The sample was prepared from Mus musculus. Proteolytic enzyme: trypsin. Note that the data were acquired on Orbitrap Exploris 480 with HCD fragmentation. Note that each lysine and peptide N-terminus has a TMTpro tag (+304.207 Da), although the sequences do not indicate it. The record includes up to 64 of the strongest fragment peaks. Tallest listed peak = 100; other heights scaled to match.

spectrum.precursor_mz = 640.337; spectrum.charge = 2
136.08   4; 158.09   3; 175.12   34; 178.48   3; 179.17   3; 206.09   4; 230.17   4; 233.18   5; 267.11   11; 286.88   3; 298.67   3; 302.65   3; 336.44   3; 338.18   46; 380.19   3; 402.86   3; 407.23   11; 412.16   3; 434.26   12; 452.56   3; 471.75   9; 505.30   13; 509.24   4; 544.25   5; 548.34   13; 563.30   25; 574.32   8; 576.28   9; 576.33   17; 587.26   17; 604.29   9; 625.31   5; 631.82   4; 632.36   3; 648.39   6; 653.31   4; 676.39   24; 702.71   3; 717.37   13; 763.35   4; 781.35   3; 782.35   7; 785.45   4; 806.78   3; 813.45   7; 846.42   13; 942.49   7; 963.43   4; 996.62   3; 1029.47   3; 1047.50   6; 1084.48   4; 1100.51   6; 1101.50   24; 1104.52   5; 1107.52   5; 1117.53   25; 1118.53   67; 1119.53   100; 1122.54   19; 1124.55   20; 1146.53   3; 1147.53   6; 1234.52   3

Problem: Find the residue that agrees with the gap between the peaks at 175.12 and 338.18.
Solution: A residue mass of 163.06, that of tyrosine (Y), matches the observed gap of 163.06.

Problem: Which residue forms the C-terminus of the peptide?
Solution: Arginine, i.e. R.

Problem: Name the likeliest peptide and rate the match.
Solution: EEIHEYR
Assignment confidence: secure
Also possible: none

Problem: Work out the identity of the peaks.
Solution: 136.08 Imm-Y, 158.09 y1-NH3, 175.12 y1, 302.65 y4++, 338.18 y2, 380.19 int. EIH, 407.23 b4++, 434.26 b1, 471.75 b5++, 509.24 int. EIHE, 563.30 b2, 587.26 y4-NH3, 604.29 y4, 631.82 p-NH3++, 648.39 a3, 676.39 b3, 717.37 y5, 785.45 a4, 813.45 b4, 846.42 y6, 942.49 b5